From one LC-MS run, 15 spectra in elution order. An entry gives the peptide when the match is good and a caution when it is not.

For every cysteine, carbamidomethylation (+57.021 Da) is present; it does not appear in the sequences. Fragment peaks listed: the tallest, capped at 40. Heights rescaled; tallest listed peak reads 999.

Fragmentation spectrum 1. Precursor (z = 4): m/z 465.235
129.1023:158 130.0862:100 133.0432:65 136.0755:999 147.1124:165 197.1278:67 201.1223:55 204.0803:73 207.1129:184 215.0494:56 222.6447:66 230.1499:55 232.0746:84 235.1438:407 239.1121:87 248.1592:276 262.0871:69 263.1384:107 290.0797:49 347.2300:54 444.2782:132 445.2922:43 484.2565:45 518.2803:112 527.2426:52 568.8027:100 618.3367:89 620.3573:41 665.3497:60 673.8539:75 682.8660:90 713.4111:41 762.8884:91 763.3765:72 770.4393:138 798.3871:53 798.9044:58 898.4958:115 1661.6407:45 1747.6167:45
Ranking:
1) VYACEVTHQGLS[Dehydrated]SPVTK | 45%
2) VYACEVTHQGLSS[Dehydrated]PVTK | 45%
Annotation (best match):
129.1023 158 y1-18
130.0862 100 y1-17
133.0432 65 C(cam) immonium
136.0755 999 Y immonium
147.1124 165 y1
197.1278 67 internal-PV
201.1223 55 internal-VT
204.0803 73 internal-AC-28
207.1129 184 unassigned
215.0494 56 unassigned
222.6447 66 y4(2+)
230.1499 55 y2-18
232.0746 84 internal-AC
235.1438 407 a2
239.1121 87 internal-TH
248.1592 276 y2
262.0871 69 internal-CE-28
263.1384 107 b2
290.0797 49 internal-CE
347.2300 54 y3
444.2782 132 y4
445.2922 43 unassigned
484.2565 45 unassigned
518.2803 112 y10(2+)
527.2426 52 unassigned
568.8027 100 y11(2+)
618.3367 89 y12(2+)
620.3573 41 unassigned
665.3497 60 unassigned
673.8539 75 y13-18(2+)
682.8660 90 y13(2+)
713.4111 41 y7
762.8884 91 y14(2+)
763.3765 72 unassigned
770.4393 138 y8
798.3871 53 y15(2+)
798.9044 58 unassigned
898.4958 115 y9
1661.6407 45 unassigned
1747.6167 45 unassigned

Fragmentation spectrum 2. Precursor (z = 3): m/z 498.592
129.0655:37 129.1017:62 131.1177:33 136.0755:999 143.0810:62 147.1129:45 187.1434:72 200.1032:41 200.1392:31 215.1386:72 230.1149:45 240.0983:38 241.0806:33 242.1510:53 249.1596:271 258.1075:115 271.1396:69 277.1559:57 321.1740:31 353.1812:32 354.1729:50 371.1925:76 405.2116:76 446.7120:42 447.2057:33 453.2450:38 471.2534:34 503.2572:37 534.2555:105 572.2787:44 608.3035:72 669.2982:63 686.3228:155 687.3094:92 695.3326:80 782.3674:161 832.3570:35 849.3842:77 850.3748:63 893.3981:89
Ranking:
1) AAQVTIQSSGT[Dehydrated]FSSK | 70%
2) AAQVTIQSS[Dehydrated]GTFSSK | 5%
3) AAQVTIQSSGTFS[Dehydrated]SK | 5%
4) AAQVTIQSSGTFSS[Dehydrated]K | 5%
5) none of these | 15%
Protein: Alpha-2-macroglobulin (A2M, P01023)
Annotation (best match):
129.0655 37 unassigned
129.1017 62 y1-18
131.1177 33 unassigned
136.0755 999 unassigned
143.0810 62 b2
147.1129 45 y1
187.1434 72 unassigned
200.1032 41 unassigned
200.1392 31 unassigned
215.1386 72 unassigned
230.1149 45 unassigned
240.0983 38 unassigned
241.0806 33 unassigned
242.1510 53 unassigned
249.1596 271 unassigned
258.1075 115 unassigned
271.1396 69 b3
277.1559 57 unassigned
321.1740 31 y3
353.1812 32 b4-17
354.1729 50 unassigned
371.1925 76 unassigned
405.2116 76 unassigned
446.7120 42 y9-18(2+)
447.2057 33 y9-17(2+)
453.2450 38 b5-18
471.2534 34 b5
503.2572 37 y10-18(2+)
534.2555 105 y5-17
572.2787 44 unassigned
608.3035 72 y6
669.2982 63 unassigned
686.3228 155 unassigned
687.3094 92 unassigned
695.3326 80 y7
782.3674 161 y8
832.3570 35 unassigned
849.3842 77 unassigned
850.3748 63 unassigned
893.3981 89 y9-17

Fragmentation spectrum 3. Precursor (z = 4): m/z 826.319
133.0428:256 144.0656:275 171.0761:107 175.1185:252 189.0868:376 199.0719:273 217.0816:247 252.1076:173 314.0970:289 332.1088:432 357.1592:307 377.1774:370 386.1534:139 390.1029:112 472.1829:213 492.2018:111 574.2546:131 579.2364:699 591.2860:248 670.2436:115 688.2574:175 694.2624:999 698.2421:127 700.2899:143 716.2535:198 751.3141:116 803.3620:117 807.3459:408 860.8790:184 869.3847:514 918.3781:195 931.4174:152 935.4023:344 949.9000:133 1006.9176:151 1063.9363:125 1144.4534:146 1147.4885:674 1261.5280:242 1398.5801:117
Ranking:
1) DTDMD[Dehydrated]GVGDQCDNCPLEHNPDQLDSDSDR | 65%
2) DTDMDGVGD[Dehydrated]QCDNCPLEHNPDQLDSDSDR | 15%
3) none of these | 20%
Annotation (best match):
133.0428 256 C(cam) immonium
144.0656 275 unassigned
171.0761 107 unassigned
175.1185 252 y1
189.0868 376 a2
199.0719 273 b2-18
217.0816 247 b2
252.1076 173 internal-HN
314.0970 289 b3-18
332.1088 432 b3
357.1592 307 unassigned
377.1774 370 y3
386.1534 139 unassigned
390.1029 112 unassigned
472.1829 213 unassigned
492.2018 111 y4
574.2546 131 unassigned
579.2364 699 y5
591.2860 248 internal-PLEHN
670.2436 115 unassigned
688.2574 175 a7
694.2624 999 y6
698.2421 127 b7-18
700.2899 143 unassigned
716.2535 198 b7
751.3141 116 unassigned
803.3620 117 unassigned
807.3459 408 y7
860.8790 184 y15-17(2+)
869.3847 514 y15(2+)
918.3781 195 y8-17
931.4174 152 unassigned
935.4023 344 y8
949.9000 133 unassigned
1006.9176 151 unassigned
1063.9363 125 y18(2+)
1144.4534 146 unassigned
1147.4885 674 y10
1261.5280 242 y11
1398.5801 117 y12

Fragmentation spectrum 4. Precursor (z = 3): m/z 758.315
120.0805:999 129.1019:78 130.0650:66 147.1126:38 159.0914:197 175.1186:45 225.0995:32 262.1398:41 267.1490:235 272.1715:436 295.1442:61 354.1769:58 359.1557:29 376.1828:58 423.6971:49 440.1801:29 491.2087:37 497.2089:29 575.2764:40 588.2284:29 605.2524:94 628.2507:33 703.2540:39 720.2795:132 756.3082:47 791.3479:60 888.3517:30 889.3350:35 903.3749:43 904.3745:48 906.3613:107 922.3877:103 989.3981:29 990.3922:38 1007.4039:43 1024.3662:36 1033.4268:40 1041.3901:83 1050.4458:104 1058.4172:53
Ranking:
1) FFTSHNGMQFS[Dehydrated]TWDNDNDK | 65%
2) FFTSHNGMQFST[Dehydrated]WDNDNDK | 20%
Protein: Fibrinogen gamma chain (FGG, P02679)
Annotation (best match):
120.0805 999 F immonium
129.1019 78 y1-18
130.0650 66 unassigned
147.1126 38 y1
159.0914 197 W immonium
175.1186 45 unassigned
225.0995 32 internal-SH
262.1398 41 y2
267.1490 235 a2
272.1715 436 unassigned
295.1442 61 b2
354.1769 58 unassigned
359.1557 29 y3-17
376.1828 58 y3
423.6971 49 unassigned
440.1801 29 unassigned
491.2087 37 y4
497.2089 29 unassigned
575.2764 40 unassigned
588.2284 29 y5-17
605.2524 94 y5
628.2507 33 unassigned
703.2540 39 y6-17
720.2795 132 y6
756.3082 47 unassigned
791.3479 60 b7
888.3517 30 y7-18
889.3350 35 y7-17
903.3749 43 unassigned
904.3745 48 b8-18
906.3613 107 y7
922.3877 103 b8
989.3981 29 y8-18
990.3922 38 unassigned
1007.4039 43 y8
1024.3662 36 unassigned
1033.4268 40 b9-17
1041.3901 83 unassigned
1050.4458 104 b9
1058.4172 53 y9-18

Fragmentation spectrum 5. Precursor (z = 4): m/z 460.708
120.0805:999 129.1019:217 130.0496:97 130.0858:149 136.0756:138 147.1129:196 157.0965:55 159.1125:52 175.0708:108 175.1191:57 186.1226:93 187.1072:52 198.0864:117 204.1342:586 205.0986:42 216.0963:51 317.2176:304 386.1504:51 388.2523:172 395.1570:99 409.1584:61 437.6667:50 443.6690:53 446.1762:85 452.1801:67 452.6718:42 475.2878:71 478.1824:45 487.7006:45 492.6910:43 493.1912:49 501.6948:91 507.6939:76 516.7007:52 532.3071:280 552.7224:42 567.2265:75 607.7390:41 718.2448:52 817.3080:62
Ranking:
1) DSGRDYVSQFEGSALGK and an aluminium ion in place of three protons (+23.958 Da), position not fixed by the fragments | 90%
Protein: Apolipoprotein A-I (APOA1, P02647)
Annotation:
120.0805 999 F immonium
129.1019 217 y1-18
130.0496 97 unassigned
130.0858 149 y1-17
136.0756 138 Y immonium
147.1129 196 y1
157.0965 55 unassigned
159.1125 52 y3(2+)
175.0708 108 unassigned
175.1191 57 unassigned
186.1226 93 y2-18
187.1072 52 y2-17
198.0864 117 internal-SQ-18
204.1342 586 y2
205.0986 42 unassigned
216.0963 51 internal-SQ
317.2176 304 y3
386.1504 51 unassigned
388.2523 172 y4
395.1570 99 unassigned
409.1584 61 b7(2+)
437.6667 50 unassigned
443.6690 53 b8-18(2+)
446.1762 85 unassigned
452.1801 67 unassigned
452.6718 42 b8(2+)
475.2878 71 y5
478.1824 45 unassigned
487.7006 45 unassigned
492.6910 43 unassigned
493.1912 49 unassigned
501.6948 91 unassigned
507.6939 76 b9-18(2+)
516.7007 52 b9(2+)
532.3071 280 y6
552.7224 42 unassigned
567.2265 75 unassigned
607.7390 41 unassigned
718.2448 52 unassigned
817.3080 62 b7

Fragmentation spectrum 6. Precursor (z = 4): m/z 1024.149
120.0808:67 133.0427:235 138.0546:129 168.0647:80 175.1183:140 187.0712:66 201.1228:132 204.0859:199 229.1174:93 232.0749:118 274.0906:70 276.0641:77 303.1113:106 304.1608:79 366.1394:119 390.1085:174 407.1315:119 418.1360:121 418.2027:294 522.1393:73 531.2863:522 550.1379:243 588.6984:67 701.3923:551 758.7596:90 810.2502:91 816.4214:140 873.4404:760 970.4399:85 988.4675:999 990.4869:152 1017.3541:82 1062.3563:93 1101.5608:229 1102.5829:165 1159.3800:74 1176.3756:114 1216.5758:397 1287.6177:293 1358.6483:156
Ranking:
1) CDNCPYNHN[Deamidated]PDQADTDNNGEGDACAADIDGDGILNER | 50%
2) CDNCPYN[Deamidated]HNPDQADTDNNGEGDACAADIDGDGILNER | 40%
Protein: Thrombospondin-1 (THBS1, P07996)
Annotation (best match):
120.0808 67 unassigned
133.0427 235 a1
138.0546 129 unassigned
168.0647 80 unassigned
175.1183 140 y1
187.0712 66 internal-AD
201.1228 132 internal-DI-28
204.0859 199 unassigned
229.1174 93 internal-DI
232.0749 118 internal-AC
274.0906 70 unassigned
276.0641 77 b2
303.1113 106 internal-ACA
304.1608 79 y2
366.1394 119 unassigned
390.1085 174 b3
407.1315 119 unassigned
418.1360 121 internal-DACA
418.2027 294 y3
522.1393 73 a4
531.2863 522 y4
550.1379 243 b4
588.6984 67 b9(2+)
701.3923 551 y6
758.7596 90 b12(2+)
810.2502 91 b6
816.4214 140 y7
873.4404 760 y8
970.4399 85 unassigned
988.4675 999 y9
990.4869 152 unassigned
1017.3541 82 unassigned
1062.3563 93 unassigned
1101.5608 229 y10
1102.5829 165 unassigned
1159.3800 74 unassigned
1176.3756 114 b9
1216.5758 397 y11
1287.6177 293 y12
1358.6483 156 y13

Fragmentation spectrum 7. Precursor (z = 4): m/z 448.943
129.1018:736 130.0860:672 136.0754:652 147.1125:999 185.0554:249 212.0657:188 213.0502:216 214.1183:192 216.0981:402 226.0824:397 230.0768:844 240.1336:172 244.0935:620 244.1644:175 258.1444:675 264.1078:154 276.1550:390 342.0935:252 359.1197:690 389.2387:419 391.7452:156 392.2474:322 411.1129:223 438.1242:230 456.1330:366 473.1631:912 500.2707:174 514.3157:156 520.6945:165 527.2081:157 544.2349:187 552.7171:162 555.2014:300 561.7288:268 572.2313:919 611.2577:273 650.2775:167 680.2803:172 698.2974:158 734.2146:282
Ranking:
1) DNENVVNEYSSELEK + an aluminium ion in place of three protons (+23.958 Da) (site open) | 90%
Protein: Fibrinogen beta chain (FGB, P02675)
Annotation:
129.1018 736 y1-18
130.0860 672 y1-17
136.0754 652 Y immonium
147.1125 999 y1
185.0554 249 unassigned
212.0657 188 b2-18
213.0502 216 b2-17
214.1183 192 internal-NV
216.0981 402 internal-NE-28
226.0824 397 internal-NE-18
230.0768 844 b2
240.1336 172 unassigned
244.0935 620 internal-NE
244.1644 175 unassigned
258.1444 675 y2-18
264.1078 154 unassigned
276.1550 390 y2
342.0935 252 b3-17
359.1197 690 b3
389.2387 419 y3
391.7452 156 unassigned
392.2474 322 unassigned
411.1129 223 unassigned
438.1242 230 unassigned
456.1330 366 b4-17
473.1631 912 b4
500.2707 174 unassigned
514.3157 156 unassigned
520.6945 165 unassigned
527.2081 157 unassigned
544.2349 187 a5
552.7171 162 unassigned
555.2014 300 b5-17
561.7288 268 y9(2+)
572.2313 919 b5
611.2577 273 y10(2+)
650.2775 167 unassigned
680.2803 172 unassigned
698.2974 158 y6-18
734.2146 282 unassigned

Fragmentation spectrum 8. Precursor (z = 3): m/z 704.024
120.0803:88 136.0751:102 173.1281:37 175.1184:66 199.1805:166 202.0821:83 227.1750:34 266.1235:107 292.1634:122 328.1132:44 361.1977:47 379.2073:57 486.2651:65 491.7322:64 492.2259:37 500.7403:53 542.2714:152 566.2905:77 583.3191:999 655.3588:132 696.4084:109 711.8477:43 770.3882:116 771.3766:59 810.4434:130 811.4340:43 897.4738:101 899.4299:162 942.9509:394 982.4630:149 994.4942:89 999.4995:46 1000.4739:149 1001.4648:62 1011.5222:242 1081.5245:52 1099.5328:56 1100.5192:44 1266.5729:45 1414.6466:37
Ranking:
1) HQLYIDETVNSNIPTN[Ammonia-loss]LR | 70%
2) none of these | 30%
Annotation:
120.0803 88 unassigned
136.0751 102 Y immonium
173.1281 37 unassigned
175.1184 66 y1
199.1805 166 unassigned
202.0821 83 internal-NS
227.1750 34 unassigned
266.1235 107 b2
292.1634 122 y5(2+)
328.1132 44 unassigned
361.1977 47 b3-18
379.2073 57 b3
486.2651 65 y4
491.7322 64 b8-18(2+)
492.2259 37 b8-17(2+)
500.7403 53 b8(2+)
542.2714 152 b4
566.2905 77 y5-17
583.3191 999 y5
655.3588 132 b5
696.4084 109 y6
711.8477 43 unassigned
770.3882 116 b6
771.3766 59 unassigned
810.4434 130 y7
811.4340 43 unassigned
897.4738 101 y8
899.4299 162 b7
942.9509 394 unassigned
982.4630 149 b8-18
994.4942 89 y9-17
999.4995 46 unassigned
1000.4739 149 b8
1001.4648 62 unassigned
1011.5222 242 y9
1081.5245 52 b9-18
1099.5328 56 b9
1100.5192 44 unassigned
1266.5729 45 unassigned
1414.6466 37 b12

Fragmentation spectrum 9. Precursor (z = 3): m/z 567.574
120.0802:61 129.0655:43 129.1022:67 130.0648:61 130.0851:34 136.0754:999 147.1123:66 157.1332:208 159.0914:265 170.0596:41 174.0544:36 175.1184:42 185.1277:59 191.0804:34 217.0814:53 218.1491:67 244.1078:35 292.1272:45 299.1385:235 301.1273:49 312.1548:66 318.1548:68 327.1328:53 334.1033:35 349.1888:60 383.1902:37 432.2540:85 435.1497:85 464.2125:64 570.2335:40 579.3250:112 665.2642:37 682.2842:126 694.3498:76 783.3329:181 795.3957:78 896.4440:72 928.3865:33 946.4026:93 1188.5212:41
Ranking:
1) YYWGGQYTW[Dioxidation]DMAK | 90%
Formula: C80H101N17O23S
Protein: Fibrinogen beta chain (FGB, P02675)
Annotation:
120.0802 61 unassigned
129.0655 43 unassigned
129.1022 67 y1-18
130.0648 61 unassigned
130.0851 34 y1-17
136.0754 999 Y immonium
147.1123 66 y1
157.1332 208 unassigned
159.0914 265 W immonium
170.0596 41 unassigned
174.0544 36 unassigned
175.1184 42 unassigned
185.1277 59 unassigned
191.0804 34 unassigned
217.0814 53 unassigned
218.1491 67 y2
244.1078 35 internal-WG
292.1272 45 internal-QY
299.1385 235 a2
301.1273 49 internal-WGG
312.1548 66 unassigned
318.1548 68 unassigned
327.1328 53 b2
334.1033 35 internal-W[Dioxidation]D
349.1888 60 y3
383.1902 37 unassigned
432.2540 85 unassigned
435.1497 85 internal-TW[Dioxidation]D
464.2125 64 y4
570.2335 40 b4
579.3250 112 unassigned
665.2642 37 y5-17
682.2842 126 y5
694.3498 76 unassigned
783.3329 181 y6
795.3957 78 unassigned
896.4440 72 unassigned
928.3865 33 y7-18
946.4026 93 y7
1188.5212 41 unassigned

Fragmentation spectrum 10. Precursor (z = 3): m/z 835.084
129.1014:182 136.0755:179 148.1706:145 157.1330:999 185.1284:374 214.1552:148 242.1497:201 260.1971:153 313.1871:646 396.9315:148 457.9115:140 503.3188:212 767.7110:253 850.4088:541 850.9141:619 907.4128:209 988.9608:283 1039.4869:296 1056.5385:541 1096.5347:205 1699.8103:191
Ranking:
1) AIQLTYNPDESSKPN[Ammonia-loss]MIDAATLK | 35%
2) none of these | 65%
Annotation:
129.1014 182 y1-18
136.0755 179 Y immonium
148.1706 145 unassigned
157.1330 999 a2
185.1284 374 b2
214.1552 148 internal-IQ-28
242.1497 201 internal-IQ
260.1971 153 y2
313.1871 646 b3
396.9315 148 unassigned
457.9115 140 unassigned
503.3188 212 y5
767.7110 253 unassigned
850.4088 541 y16(2+)
850.9141 619 y16(2+) 13C
907.4128 209 unassigned
988.9608 283 y18(2+)
1039.4869 296 y19(2+)
1056.5385 541 y10
1096.5347 205 unassigned
1699.8103 191 y16

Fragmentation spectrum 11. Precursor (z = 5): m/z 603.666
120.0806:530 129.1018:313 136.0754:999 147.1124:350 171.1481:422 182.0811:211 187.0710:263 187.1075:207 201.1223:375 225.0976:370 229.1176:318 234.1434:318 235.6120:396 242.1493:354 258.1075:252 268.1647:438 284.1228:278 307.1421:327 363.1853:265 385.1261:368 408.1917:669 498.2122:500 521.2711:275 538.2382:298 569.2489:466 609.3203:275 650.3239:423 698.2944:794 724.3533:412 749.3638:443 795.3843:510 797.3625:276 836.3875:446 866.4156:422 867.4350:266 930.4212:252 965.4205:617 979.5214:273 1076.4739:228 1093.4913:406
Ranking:
1) SHCIAEVENDEM[Oxidation]PADLPSLAADFVESK with an aluminium ion in place of three protons (+23.958 Da); the site is not settled | 80%
2) none of these | 20%
Annotation:
120.0806 530 F immonium
129.1018 313 y1-18
136.0754 999 unassigned
147.1124 350 y1
171.1481 422 unassigned
182.0811 211 unassigned
187.0710 263 internal-AD
187.1075 207 unassigned
201.1223 375 internal-SL
225.0976 370 b2
229.1176 318 internal-EV
234.1434 318 y2
235.6120 396 unassigned
242.1493 354 unassigned
258.1075 252 internal-AAD
268.1647 438 unassigned
284.1228 278 internal-PAD
307.1421 327 unassigned
363.1853 265 y3
385.1261 368 b3
408.1917 669 unassigned
498.2122 500 b4
521.2711 275 unassigned
538.2382 298 unassigned
569.2489 466 b5
609.3203 275 y5
650.3239 423 unassigned
698.2944 794 b6
724.3533 412 y6
749.3638 443 unassigned
795.3843 510 y7
797.3625 276 b7
836.3875 446 unassigned
866.4156 422 y8
867.4350 266 unassigned
930.4212 252 y17(2+)
965.4205 617 unassigned
979.5214 273 y9
1076.4739 228 unassigned
1093.4913 406 unassigned

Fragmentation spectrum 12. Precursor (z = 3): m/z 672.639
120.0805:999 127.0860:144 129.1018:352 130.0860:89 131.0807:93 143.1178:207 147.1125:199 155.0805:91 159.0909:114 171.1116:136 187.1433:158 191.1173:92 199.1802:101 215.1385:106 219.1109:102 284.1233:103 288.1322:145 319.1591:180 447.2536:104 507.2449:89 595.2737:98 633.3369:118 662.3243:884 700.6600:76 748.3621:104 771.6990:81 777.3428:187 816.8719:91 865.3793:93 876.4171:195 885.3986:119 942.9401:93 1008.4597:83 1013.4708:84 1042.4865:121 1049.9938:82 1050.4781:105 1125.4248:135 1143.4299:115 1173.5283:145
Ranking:
1) MGPTELLIEMEDWKGDK, carrying an aluminium ion in place of three protons (+23.958 Da) at an undetermined site | 40%
2) none of these | 60%
Annotation:
120.0805 999 unassigned
127.0860 144 unassigned
129.1018 352 y1-18
130.0860 89 y1-17
131.0807 93 unassigned
143.1178 207 unassigned
147.1125 199 y1
155.0805 91 unassigned
159.0909 114 W immonium
171.1116 136 unassigned
187.1433 158 unassigned
191.1173 92 unassigned
199.1802 101 unassigned
215.1385 106 unassigned
219.1109 102 unassigned
284.1233 103 unassigned
288.1322 145 unassigned
319.1591 180 y3
447.2536 104 y4
507.2449 89 unassigned
595.2737 98 unassigned
633.3369 118 y5
662.3243 884 unassigned
700.6600 76 unassigned
748.3621 104 y6
771.6990 81 unassigned
777.3428 187 unassigned
816.8719 91 unassigned
865.3793 93 unassigned
876.4171 195 unassigned
885.3986 119 unassigned
942.9401 93 y16(2+)
1008.4597 83 b9
1013.4708 84 unassigned
1042.4865 121 unassigned
1049.9938 82 unassigned
1050.4781 105 unassigned
1125.4248 135 unassigned
1143.4299 115 y9-18
1173.5283 145 unassigned

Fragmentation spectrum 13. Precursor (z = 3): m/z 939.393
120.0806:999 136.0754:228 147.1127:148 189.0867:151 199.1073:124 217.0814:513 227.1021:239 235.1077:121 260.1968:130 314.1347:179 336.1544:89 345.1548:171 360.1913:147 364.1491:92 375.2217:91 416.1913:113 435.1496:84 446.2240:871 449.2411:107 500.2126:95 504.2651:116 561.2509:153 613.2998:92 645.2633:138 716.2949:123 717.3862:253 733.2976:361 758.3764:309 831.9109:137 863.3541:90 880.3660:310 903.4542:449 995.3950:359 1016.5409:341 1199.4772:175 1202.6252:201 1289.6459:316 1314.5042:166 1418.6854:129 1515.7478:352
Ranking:
1) LTYAYFAGGDAGD[Dehydrated]AFDGFDFGDDPSDK | 15%
2) LTYAYFAGGD[Dehydrated]AGDAFDGFDFGDDPSDK | 15%
3) none of these | 70%
Annotation (best match):
120.0806 999 F immonium
136.0754 228 Y immonium
147.1127 148 y1
189.0867 151 unassigned
199.1073 124 unassigned
217.0814 513 unassigned
227.1021 239 unassigned
235.1077 121 internal-YA
260.1968 130 unassigned
314.1347 179 unassigned
336.1544 89 internal-TYA
345.1548 171 unassigned
360.1913 147 b3-18
364.1491 92 unassigned
375.2217 91 unassigned
416.1913 113 unassigned
435.1496 84 internal-DGFD
446.2240 871 y4
449.2411 107 b4
500.2126 95 unassigned
504.2651 116 unassigned
561.2509 153 y5
613.2998 92 unassigned
645.2633 138 unassigned
716.2949 123 unassigned
717.3862 253 unassigned
733.2976 361 y7
758.3764 309 unassigned
831.9109 137 unassigned
863.3541 90 unassigned
880.3660 310 y8
903.4542 449 unassigned
995.3950 359 y9
1016.5409 341 unassigned
1199.4772 175 y11
1202.6252 201 unassigned
1289.6459 316 unassigned
1314.5042 166 y12
1418.6854 129 unassigned
1515.7478 352 unassigned

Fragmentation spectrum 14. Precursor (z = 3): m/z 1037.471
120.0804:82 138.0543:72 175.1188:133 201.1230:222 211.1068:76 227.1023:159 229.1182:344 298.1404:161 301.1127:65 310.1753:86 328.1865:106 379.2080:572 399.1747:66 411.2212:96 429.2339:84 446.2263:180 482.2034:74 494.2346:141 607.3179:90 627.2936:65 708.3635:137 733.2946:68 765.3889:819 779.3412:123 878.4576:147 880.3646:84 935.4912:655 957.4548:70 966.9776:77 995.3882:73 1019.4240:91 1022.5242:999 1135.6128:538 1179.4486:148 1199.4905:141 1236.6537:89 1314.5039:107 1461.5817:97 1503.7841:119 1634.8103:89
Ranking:
1) EVVTSEDGSDCPEAMD[Dehydrated]LGTLSGIGTLDGFR | 75%
2) EVVTSEDGSDCPEAMDLGT[Dehydrated]LSGIGTLDGFR | 10%
3) none of these | 15%
Protein: Fibrinogen alpha chain (FGA, P02671)
Annotation (best match):
120.0804 82 F immonium
138.0543 72 unassigned
175.1188 133 y1
201.1230 222 a2
211.1068 76 b2-18
227.1023 159 internal-PE
229.1182 344 b2
298.1404 161 internal-PEA
301.1127 65 unassigned
310.1753 86 b3-18
328.1865 106 b3
379.2080 572 y3
399.1747 66 unassigned
411.2212 96 b4-18
429.2339 84 b4
446.2263 180 unassigned
482.2034 74 unassigned
494.2346 141 y4
607.3179 90 y5
627.2936 65 b6-18
708.3635 137 y6
733.2946 68 unassigned
765.3889 819 y7
779.3412 123 unassigned
878.4576 147 unassigned
880.3646 84 unassigned
935.4912 655 y9
957.4548 70 unassigned
966.9776 77 unassigned
995.3882 73 unassigned
1019.4240 91 b10
1022.5242 999 y10
1135.6128 538 y11
1179.4486 148 b11
1199.4905 141 unassigned
1236.6537 89 y12
1314.5039 107 unassigned
1461.5817 97 unassigned
1503.7841 119 y15
1634.8103 89 y16

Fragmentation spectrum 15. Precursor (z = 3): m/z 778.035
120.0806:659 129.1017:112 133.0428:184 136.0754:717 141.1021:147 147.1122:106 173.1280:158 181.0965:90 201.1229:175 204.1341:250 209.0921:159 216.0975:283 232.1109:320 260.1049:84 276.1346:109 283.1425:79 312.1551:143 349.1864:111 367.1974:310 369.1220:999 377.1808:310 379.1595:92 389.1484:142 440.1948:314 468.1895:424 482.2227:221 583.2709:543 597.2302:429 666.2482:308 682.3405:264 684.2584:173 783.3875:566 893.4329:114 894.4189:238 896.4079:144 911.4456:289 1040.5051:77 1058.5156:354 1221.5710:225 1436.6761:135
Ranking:
1) [Glu->pyro-Glu]-EPCVESLVSQYFQTVTDYGK | 75%
2) none of these | 25%
Annotation:
120.0806 659 F immonium
129.1017 112 y1-18
133.0428 184 C(cam) immonium
136.0754 717 Y immonium
141.1021 147 unassigned
147.1122 106 y1
173.1280 158 internal-SL-28
181.0965 90 a2
201.1229 175 internal-SL
204.1341 250 y2
209.0921 159 b2
216.0975 283 internal-SQ
232.1109 320 internal-CV-28
260.1049 84 internal-CV
276.1346 109 internal-FQ
283.1425 79 unassigned
312.1551 143 unassigned
349.1864 111 y3-18
367.1974 310 y3
369.1220 999 b3
377.1808 310 internal-FQT
379.1595 92 internal-SQY
389.1484 142 internal-CVE
440.1948 314 a4
468.1895 424 b4
482.2227 221 y4
583.2709 543 y5
597.2302 429 b5
666.2482 308 b6-18
682.3405 264 y6
684.2584 173 b6
783.3875 566 y7
893.4329 114 y8-18
894.4189 238 y8-17
896.4079 144 b8
911.4456 289 y8
1040.5051 77 y9-18
1058.5156 354 y9
1221.5710 225 y10
1436.6761 135 y12

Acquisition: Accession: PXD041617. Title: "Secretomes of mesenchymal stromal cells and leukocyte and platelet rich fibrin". This one is from Homo sapiens. Sample details: material: L-PRF conditioned medium; extract: conditioned medium, 3 kDa ultrafiltration. The peptides come from proteins digested with trypsin. The spectra come from LTQ Orbitrap Elite, and fragmentation was by HCD.